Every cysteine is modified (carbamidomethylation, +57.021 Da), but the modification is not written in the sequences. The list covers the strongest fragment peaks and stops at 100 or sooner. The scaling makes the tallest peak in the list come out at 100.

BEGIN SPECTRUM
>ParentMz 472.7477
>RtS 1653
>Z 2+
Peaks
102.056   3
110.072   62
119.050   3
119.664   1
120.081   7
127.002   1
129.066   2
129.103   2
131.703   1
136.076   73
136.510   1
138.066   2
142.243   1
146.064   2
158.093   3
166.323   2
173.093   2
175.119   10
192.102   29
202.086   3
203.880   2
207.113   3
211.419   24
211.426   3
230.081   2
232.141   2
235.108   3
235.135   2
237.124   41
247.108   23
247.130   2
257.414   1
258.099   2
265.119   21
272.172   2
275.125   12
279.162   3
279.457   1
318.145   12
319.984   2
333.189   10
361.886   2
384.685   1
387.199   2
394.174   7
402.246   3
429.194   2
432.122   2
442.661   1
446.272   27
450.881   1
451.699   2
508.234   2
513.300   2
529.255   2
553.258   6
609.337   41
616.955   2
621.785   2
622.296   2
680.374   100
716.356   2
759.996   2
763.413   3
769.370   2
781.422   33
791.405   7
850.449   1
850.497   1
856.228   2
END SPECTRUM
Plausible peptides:
* YTAYLTGR (prob. 99%)
Modified residues: none
Molecular formula: C43H65N11O13
Measured neutral mass: 943.481 Da
Interpreted peaks:
y1: 175.119
y2: 232.141
y3: 333.189
y4: 446.272
y5: 609.337
y6: 680.374
y7: 781.422
b2: 265.119
y1-17: 158.093
y7-18: 763.413
b2-18: 247.108
b3-18: 318.145
a2: 237.124
internal TA: 173.093
internal AY-28: 207.113
internal AY: 235.108
Y immonium: 136.076

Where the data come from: The sample comes from Homo sapiens. Sample details: strain: U2OS; material: cells; method: Q Exactive HF; fraction: F4. The digestion used trypsin. How were the ions fragmented? By HCD.